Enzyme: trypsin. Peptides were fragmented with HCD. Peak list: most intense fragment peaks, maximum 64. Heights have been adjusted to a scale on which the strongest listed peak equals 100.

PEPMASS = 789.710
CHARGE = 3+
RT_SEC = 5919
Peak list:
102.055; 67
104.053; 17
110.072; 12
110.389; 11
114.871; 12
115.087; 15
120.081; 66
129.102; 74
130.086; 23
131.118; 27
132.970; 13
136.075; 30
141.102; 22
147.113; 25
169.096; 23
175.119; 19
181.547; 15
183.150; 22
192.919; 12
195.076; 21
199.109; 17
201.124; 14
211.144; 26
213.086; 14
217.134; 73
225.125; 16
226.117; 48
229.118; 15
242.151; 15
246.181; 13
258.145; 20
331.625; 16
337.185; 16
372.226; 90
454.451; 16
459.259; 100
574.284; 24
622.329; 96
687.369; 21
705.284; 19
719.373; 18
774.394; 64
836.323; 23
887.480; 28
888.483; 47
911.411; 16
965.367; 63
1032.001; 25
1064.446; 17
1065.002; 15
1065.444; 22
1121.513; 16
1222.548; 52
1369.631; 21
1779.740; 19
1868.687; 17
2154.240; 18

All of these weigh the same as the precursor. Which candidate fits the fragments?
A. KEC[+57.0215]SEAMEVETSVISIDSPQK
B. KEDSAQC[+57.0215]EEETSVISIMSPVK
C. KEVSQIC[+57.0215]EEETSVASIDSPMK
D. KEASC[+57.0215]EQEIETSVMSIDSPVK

Option A, KEC[+57.0215]SEAMEVETSVISIDSPQK. For the b and y ions, the match counts are 12 for A, 3 for B, 2 for C and 4 for D.

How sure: very high, 99%
Fragment assignments: 102.06 is immonium E, 104.05 is immonium M, 129.10 is y(1)-H2O, 130.09 is y(1)-NH3, 147.11 is y(1), 258.15 is b(2), 372.23 is y(3), 459.26 is y(4), 574.28 is y(5), 687.37 is y(6), 705.28 is b(6), 774.39 is y(7), 836.32 is b(7), 887.48 is y(8), 965.37 is b(8), 1064.45 is b(9), 1065.44 is b(9) isotope